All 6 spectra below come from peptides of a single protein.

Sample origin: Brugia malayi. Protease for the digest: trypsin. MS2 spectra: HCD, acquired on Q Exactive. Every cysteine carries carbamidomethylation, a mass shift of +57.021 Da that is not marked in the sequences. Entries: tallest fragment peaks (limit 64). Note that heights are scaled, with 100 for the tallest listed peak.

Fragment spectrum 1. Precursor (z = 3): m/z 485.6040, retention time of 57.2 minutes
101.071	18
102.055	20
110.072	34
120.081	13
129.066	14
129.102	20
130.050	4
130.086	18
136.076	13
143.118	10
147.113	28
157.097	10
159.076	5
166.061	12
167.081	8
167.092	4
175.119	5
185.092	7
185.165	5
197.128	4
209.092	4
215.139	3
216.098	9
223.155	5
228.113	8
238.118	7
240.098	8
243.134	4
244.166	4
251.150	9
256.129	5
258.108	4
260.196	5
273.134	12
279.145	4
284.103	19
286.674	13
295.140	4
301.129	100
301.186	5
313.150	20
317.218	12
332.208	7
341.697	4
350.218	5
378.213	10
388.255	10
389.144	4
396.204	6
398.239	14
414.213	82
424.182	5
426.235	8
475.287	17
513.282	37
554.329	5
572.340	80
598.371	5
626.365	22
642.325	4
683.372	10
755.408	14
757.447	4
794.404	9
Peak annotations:
  147.113 y1 +K
  260.196 y2 +I
  317.218 y3 +G
  388.255 y4 +A
  475.287 y5 +S
  572.340 y6 +P
  286.674 y6(2+)
  301.129 b2 +YH
  414.213 b3 +L
  513.282 b4 +V
  626.365 b5 +I
  755.408 b6 +E
  129.102 y1-H2O
  130.086 y1-NH3
  554.329 y6-H2O
  683.372 y7-NH3
  341.697 y7-H2O(2+)
  396.204 b3-H2O
  273.134 a2
  598.371 a5
  129.066 int. AG
  157.097 int. PS-CO
  159.076 int. SA
  167.081 int. PS-H2O
  185.092 int. PS
  215.139 int. IE-CO
  216.098 int. SAG
  223.155 int. HL-CO
  238.118 int. PSA-H2O
  240.098 int. EQ-H2O
  243.134 int. IE
  251.150 int. HL
  256.129 int. PSA
  258.108 int. EQ
  295.140 int. QPS-H2O
  313.150 int. QPS
  350.218 int. HLV
  426.235 int. PSAGI
  101.071 imm. Q
  102.055 imm. E
  110.072 imm. H
  136.076 imm. Y
Candidate peptides:
  YHLVIEQPSAGIK: 0.99

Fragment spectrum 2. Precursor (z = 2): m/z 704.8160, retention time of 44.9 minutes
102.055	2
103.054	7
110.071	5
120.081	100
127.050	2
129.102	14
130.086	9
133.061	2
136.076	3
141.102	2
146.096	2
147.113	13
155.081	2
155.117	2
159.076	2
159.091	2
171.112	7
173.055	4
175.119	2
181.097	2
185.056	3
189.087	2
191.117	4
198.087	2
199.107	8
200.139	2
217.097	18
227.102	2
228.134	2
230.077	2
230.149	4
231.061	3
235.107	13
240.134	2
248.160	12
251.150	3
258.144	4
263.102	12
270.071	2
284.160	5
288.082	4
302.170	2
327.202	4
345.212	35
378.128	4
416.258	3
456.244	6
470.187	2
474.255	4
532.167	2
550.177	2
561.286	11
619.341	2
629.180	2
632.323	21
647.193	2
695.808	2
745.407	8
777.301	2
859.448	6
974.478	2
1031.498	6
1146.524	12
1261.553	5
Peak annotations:
  147.113 y1 +K
  248.160 y2 +T
  345.212 y3 +P
  474.255 y4 +E
  561.286 y5 +S
  632.323 y6 +A
  745.407 y7 +L
  859.448 y8 +N
  974.478 y9 +D
  1031.498 y10 +G
  1146.524 y11 +D
  1261.553 y12 +D
  263.102 b2 +FD
  378.128 b3 +D
  550.177 b5 +GD
  777.301 b7 +NL
  129.102 y1-H2O
  130.086 y1-NH3
  230.149 y2-H2O
  327.202 y3-H2O
  456.244 y4-H2O
  532.167 b5-H2O
  647.193 b6-NH3
  235.107 a2
  695.808 precursor-H2O(2+)
  159.076 int. AS
  171.112 int. PT-CO
  173.055 int. DG
  181.097 int. PT-H2O
  199.107 int. PT
  200.139 int. NL-CO
  227.102 int. EP
  228.134 int. NL
  230.077 int. DN
  231.061 int. DD
  288.082 int. DDG
  102.055 imm. E
  120.081 imm. F
Candidate peptides:
  FDDGDNLASEPTK: 0.99

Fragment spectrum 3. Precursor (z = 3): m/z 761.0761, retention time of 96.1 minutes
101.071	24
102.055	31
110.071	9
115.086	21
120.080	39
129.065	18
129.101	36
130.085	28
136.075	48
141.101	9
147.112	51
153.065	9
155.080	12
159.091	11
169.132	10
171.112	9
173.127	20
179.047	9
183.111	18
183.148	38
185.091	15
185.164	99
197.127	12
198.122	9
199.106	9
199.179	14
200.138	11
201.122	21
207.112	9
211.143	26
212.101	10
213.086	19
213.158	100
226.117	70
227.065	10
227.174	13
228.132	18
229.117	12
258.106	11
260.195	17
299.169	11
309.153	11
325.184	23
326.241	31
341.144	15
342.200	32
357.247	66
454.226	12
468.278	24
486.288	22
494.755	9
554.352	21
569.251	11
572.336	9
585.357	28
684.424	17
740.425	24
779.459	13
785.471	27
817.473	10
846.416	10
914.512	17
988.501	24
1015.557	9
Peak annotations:
  147.112 y1 +K
  260.195 y2 +L
  357.247 y3 +P
  486.288 y4 +E
  585.357 y5 +V
  684.424 y6 +V
  785.471 y7 +T
  914.512 y8 +E
  1015.557 y9 +T
  213.158 b2 +LV
  326.241 b3 +I
  554.352 b5 +LD
  779.459 b7 +PQ
  129.101 y1-H2O
  130.085 y1-NH3
  468.278 y4-H2O
  185.164 a2
  325.184 int. PQV
  341.144 int. DPQ
  342.200 int. ILD
  454.226 int. LDPQ
  569.251 int. PQVED
  101.071 imm. Q
  102.055 imm. E
Candidate peptides:
  LVILDPQVEDGSTETVVEPLK: 0.99

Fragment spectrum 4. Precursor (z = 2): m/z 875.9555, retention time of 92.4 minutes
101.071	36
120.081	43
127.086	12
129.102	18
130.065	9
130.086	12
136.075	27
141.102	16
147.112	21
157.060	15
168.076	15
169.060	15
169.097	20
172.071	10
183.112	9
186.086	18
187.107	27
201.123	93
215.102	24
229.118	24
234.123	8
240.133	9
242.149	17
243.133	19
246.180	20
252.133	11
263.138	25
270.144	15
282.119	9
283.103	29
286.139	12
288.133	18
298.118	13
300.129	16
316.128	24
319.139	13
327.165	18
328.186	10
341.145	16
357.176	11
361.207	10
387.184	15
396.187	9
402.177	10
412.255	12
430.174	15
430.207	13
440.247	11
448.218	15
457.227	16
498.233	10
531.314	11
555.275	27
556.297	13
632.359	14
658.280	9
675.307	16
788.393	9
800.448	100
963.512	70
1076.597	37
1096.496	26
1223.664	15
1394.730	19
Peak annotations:
  147.112 y1 +K
  246.180 y2 +V
  361.207 y3 +D
  531.314 y5 +GL
  632.359 y6 +T
  800.448 y8 +PA
  963.512 y9 +Y
  1076.597 y10 +I
  1223.664 y11 +F
  1394.730 y13 +GN
  229.118 b2 +DI
  357.176 b3 +Q
  675.307 b6 +GNF
  788.393 b7 +I
  129.102 y1-H2O
  130.086 y1-NH3
  396.187 b4-H2O
  658.280 b6-NH3
  201.123 a2
  141.102 int. PA-CO
  169.097 int. PA
  172.071 int. GN
  186.086 int. QG
  187.107 int. DV-CO
  215.102 int. DV
  242.149 int. IQ
  252.133 int. PAT-H2O
  270.144 int. PAT
  286.139 int. GLD
  300.129 int. QGN
  319.139 int. GNF
  327.165 int. PATG
  328.186 int. LDV
  387.184 int. TGLD
  440.247 int. PATGL
  555.275 int. PATGLD
  101.071 imm. Q
  120.081 imm. F
  136.075 imm. Y
Candidate peptides:
  DIQGNFIYPATGLDVK: 0.99

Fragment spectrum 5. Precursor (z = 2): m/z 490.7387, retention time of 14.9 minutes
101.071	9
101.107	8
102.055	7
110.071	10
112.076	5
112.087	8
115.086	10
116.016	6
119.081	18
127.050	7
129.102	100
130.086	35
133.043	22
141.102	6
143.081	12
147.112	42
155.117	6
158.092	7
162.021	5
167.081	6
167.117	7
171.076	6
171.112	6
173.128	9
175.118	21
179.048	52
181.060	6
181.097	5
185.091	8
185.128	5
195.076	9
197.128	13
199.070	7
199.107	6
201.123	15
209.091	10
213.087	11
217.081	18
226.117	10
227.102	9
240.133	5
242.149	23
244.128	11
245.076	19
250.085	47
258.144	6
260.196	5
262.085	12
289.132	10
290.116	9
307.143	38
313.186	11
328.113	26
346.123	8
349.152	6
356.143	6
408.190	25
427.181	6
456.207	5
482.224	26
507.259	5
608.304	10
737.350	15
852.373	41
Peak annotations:
  147.112 y1 +K
  307.143 y2 +C
  408.190 y3 +T
  507.259 y4 +V
  608.304 y5 +T
  737.350 y6 +E
  852.373 y7 +D
  244.128 b2 +KD
  129.102 y1-H2O
  130.086 y1-NH3
  289.132 y2-H2O
  290.116 y2-NH3
  226.117 b2-H2O
  227.102 b2-NH3
  356.143 b3-NH3
  456.207 b4-H2O
  101.107 a1
  482.224 precursor-NH3(2+)
  328.113 int. DET-H2O
  346.123 int. DET
  102.055 imm. E
  133.043 imm. C(cam)
Candidate peptides:
  KDETVTCK: 0.99

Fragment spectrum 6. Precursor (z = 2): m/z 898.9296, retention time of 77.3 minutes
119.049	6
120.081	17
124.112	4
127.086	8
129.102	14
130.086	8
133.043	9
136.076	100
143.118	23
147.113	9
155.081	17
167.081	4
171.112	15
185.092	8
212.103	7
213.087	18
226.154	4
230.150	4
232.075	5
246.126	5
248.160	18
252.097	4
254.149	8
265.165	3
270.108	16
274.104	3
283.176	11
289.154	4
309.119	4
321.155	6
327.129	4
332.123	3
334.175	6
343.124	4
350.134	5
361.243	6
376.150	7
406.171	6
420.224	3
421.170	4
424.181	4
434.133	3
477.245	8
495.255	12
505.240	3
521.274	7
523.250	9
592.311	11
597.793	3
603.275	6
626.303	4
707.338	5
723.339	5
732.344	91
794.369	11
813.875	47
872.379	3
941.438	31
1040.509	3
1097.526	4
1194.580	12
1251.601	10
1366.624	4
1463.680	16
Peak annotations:
  147.113 y1 +K
  248.160 y2 +T
  361.243 y3 +I
  521.274 y4 +C
  592.311 y5 +A
  707.338 y6 +D
  794.369 y7 +S
  941.438 y8 +F
  1040.509 y9 +V
  1097.526 y10 +G
  1194.580 y11 +P
  597.793 y11(2+)
  1251.601 y12 +G
  626.303 y12(2+)
  1366.624 y13 +D
  1463.680 y14 +P
  732.344 y14(2+)
  813.875 y15(2+) +Y
  171.112 b2 +AV
  334.175 b3 +Y
  603.275 b6 +PDG
  129.102 y1-H2O
  130.086 y1-NH3
  230.150 y2-H2O
  723.339 y14-H2O(2+)
  143.118 a2
  127.086 int. GP-CO
  155.081 int. GP
  185.092 int. PD-CO
  212.103 int. GPG
  213.087 int. PD
  232.075 int. AC
  254.149 int. PGV
  270.108 int. PDG
  274.104 int. SDA
  327.129 int. DGPG
  332.123 int. FSD-H2O
  350.134 int. FSD
  376.150 int. YPD
  421.170 int. FSDA
  424.181 int. PDGPG
  434.133 int. SDAC
  523.250 int. PDGPGV
  120.081 imm. F
  133.043 imm. C(cam)
  136.076 imm. Y
Candidate peptides:
  AVYPDGPGVFSDACITK: 0.99

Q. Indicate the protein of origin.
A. Uncharacterized protein (Bma-dig-1, A0A4E9F4E4).